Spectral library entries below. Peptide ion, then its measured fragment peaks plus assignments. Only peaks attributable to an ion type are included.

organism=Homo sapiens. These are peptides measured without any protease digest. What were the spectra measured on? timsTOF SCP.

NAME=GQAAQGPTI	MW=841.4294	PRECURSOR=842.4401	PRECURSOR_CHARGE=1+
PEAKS
257.1280 ... 131 b3
328.1650 ... 277 b4
330.2100 ... 240 y3
369.2010 ... 182 y4-H2O
387.2260 ... 258 y4
438.2160 ... 108 b5-H2O
456.2230 ... 565 b5
495.2320 ... 171 b6-H2O
496.2160 ... 93 b6-NH3
497.2600 ... 371 y5-H2O
513.2420 ... 525 b6
515.2830 ... 999 y5
568.3160 ... 152 y6-H2O
586.3180 ... 348 y6
640.3390 ... 170 y7-NH3
657.3510 ... 365 y7
693.3180 ... 124 b8-H2O
711.3520 ... 154 b8
824.4360 ... 422 prec-H2O
END
Posterior probability: 99%

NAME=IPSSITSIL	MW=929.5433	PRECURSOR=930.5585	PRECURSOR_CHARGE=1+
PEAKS
357.2130 ... 77 a4
367.1990 ... 211 b4-H2O
385.2100 ... 329 b4
415.2570 ... 58 y4-H2O
470.2970 ... 311 a5
480.2810 ... 305 b5-H2O
486.2560 ... 223 internal PSSIT
498.2930 ... 427 b5
546.3510 ... 49 y5
571.3520 ... 54 a6
573.2940 ... 136 internal PSSITS
581.3340 ... 260 b6-H2O
599.3390 ... 613 b6
658.3780 ... 100 a7
668.3630 ... 762 b7-H2O
686.3720 ... 796 b7
771.4660 ... 285 a8
781.4480 ... 861 b8-H2O
799.4580 ... 999 b8
817.4660 ... 262 y8
912.5340 ... 185 prec-H2O
END
Posterior probability: 99%

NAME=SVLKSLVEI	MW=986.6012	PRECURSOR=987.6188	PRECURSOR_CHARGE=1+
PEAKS
242.1880 ... 174 internal LK
300.1930 ... 158 b3
329.2200 ... 68 internal LKS
341.2610 ... 62 internal VLK
410.2770 ... 95 b4-H2O
428.2900 ... 422 b4
429.2370 ... 122 internal SLVE
487.3260 ... 185 a5
497.3070 ... 550 b5-H2O
515.3200 ... 698 b5
600.4110 ... 340 a6
610.3920 ... 856 b6-H2O
628.4040 ... 904 b6
670.4150 ... 238 y6-H2O
688.4250 ... 433 y6
699.4800 ... 224 a7
709.4620 ... 79 b7-H2O
727.4710 ... 999 b7
801.5120 ... 258 y7
838.5080 ... 66 b8-H2O
856.5170 ... 515 b8
969.6070 ... 117 prec-H2O
END
Posterior probability: 99%

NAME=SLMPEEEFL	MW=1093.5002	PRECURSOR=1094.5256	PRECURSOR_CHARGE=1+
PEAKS
227.1040 ... 36 internal PE
332.1660 ... 48 b3
356.1500 ... 265 internal PEE
358.1460 ... 36 internal MPE
485.1900 ... 630 internal PEEE
487.1930 ... 34 internal MPEE
537.2580 ... 66 y4
632.2590 ... 338 internal PEEEF
687.3080 ... 88 b6
763.3520 ... 999 y6
788.3560 ... 32 a7
816.3500 ... 150 b7
894.3980 ... 148 y7
963.4190 ... 33 b8
END
Posterior probability: 99%

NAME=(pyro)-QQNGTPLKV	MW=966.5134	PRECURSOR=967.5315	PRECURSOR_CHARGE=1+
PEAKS
339.2420 ... 503 internal PLK
354.1450 ... 122 b3
393.1570 ... 38 b4-H2O
411.1710 ... 72 b4
456.3210 ... 999 y4
494.2040 ... 378 b5-H2O
512.2100 ... 623 b5
591.2500 ... 63 b6-H2O
704.3450 ... 61 b7-H2O
722.3460 ... 46 b7
728.4290 ... 94 y7
949.5200 ... 365 prec-H2O
END
Posterior probability: 99%